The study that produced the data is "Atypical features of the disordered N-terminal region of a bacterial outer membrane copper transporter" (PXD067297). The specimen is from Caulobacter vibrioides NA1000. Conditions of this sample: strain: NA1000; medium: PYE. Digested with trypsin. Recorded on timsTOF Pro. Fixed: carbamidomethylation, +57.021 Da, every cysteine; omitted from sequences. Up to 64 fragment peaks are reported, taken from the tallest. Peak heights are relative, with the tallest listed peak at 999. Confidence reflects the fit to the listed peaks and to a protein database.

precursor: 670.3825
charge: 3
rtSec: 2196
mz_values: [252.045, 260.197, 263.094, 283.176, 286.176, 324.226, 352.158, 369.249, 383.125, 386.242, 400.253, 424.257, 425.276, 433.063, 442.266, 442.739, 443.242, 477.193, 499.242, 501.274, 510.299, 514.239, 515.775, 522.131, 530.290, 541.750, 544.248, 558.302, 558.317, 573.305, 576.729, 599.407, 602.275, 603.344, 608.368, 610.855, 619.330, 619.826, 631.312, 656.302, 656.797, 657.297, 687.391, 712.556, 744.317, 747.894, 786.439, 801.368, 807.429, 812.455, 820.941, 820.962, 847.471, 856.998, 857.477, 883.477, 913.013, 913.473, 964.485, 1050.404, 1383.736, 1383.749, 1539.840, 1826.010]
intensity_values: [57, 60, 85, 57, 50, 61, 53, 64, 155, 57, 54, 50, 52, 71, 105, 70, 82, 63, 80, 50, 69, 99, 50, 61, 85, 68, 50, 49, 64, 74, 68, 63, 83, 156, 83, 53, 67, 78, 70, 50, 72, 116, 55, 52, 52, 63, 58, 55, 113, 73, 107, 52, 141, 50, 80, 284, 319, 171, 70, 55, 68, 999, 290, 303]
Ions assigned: 260.20 (y2+ +LK), 883.48 (y8+), 1383.75 (y13+), 1539.84 (y15+ +GV), 820.94 (y16++ +T), 913.01 (y18++ +LA), 369.25 (b4+), 283.18 (internal-GKP), 286.18 (internal-LAT)
Rank 1: AILATGVPFAGKPGHGQFLK, 0.90
Calculated mass: 2008.1258 Da
Mass error: -0.1 ppm
Bonds covered: 6 of 19
From protein: Inositol-1-monophosphatase (suhB, Q9A3D5)
Position in protein: 146-165
Cleavage: one end was not made by the enzyme
Order taken from the database: A1-I2, L3-A4, G6-V7, P8-K12, P13-F18, L19-K20